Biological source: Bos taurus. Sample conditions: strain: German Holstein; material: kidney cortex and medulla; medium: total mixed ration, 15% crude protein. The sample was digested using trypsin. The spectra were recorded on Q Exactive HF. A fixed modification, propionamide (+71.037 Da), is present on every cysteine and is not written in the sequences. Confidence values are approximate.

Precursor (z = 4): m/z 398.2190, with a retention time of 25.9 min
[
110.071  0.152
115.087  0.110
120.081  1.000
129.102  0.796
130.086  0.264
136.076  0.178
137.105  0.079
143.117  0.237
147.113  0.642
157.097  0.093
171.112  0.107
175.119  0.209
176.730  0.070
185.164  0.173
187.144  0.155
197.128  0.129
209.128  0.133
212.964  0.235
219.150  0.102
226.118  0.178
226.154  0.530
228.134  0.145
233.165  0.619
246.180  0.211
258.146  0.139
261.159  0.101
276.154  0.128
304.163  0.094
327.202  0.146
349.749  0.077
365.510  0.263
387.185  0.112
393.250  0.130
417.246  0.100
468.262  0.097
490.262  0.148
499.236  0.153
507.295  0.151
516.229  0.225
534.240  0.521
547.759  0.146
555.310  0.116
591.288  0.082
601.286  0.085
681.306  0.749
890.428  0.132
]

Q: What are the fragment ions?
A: {"imm F": 120.081, "y1-H2O": 129.102, "y1-NH3": 130.086, "y1": 147.113, "y3^2": 197.128, "b2-NH3": 209.128, "b2": 226.154, "y2": 246.180, "b3": 327.202, "y3": 393.250, "y4-NH3": 490.262, "y4": 507.295, "b5": 555.310, "y8-NH3": 890.428}

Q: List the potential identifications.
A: KPTLDKPSSENFVK, 99%

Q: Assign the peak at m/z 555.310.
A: m/z 555.310: b5, the first 5 residues (KPTLD), charge 1+.

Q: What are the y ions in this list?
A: y1, y2, y3 and y4.

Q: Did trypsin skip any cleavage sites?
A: No missed cleavages.